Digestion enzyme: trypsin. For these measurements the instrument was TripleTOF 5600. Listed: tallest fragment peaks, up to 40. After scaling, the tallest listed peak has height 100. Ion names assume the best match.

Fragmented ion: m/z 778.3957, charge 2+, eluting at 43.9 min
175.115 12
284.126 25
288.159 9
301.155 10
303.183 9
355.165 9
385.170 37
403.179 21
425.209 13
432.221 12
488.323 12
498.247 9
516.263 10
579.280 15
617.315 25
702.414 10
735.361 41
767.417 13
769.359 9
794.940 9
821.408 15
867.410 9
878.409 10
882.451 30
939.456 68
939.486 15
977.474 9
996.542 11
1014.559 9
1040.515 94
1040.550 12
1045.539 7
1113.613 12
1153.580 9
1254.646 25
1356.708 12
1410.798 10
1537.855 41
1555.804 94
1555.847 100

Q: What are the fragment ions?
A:
175.115  y1
303.183  y2
432.221  y3
579.280  y4
882.451  y7
939.456  y8
1040.515  y9
1153.580  y10
1254.646  y11
403.179  b4
516.263  b5
617.315  b6
821.408  b8
878.409  b9
284.126  b3-H2O
385.170  b4-H2O
498.247  b5-H2O

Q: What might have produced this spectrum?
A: DSVTITGFGVFEQR
Probability correct: 0.90
Alternative assignments: none in contention

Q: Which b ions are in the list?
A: b4, b5, b6, b8 and b9.

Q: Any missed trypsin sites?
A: Zero.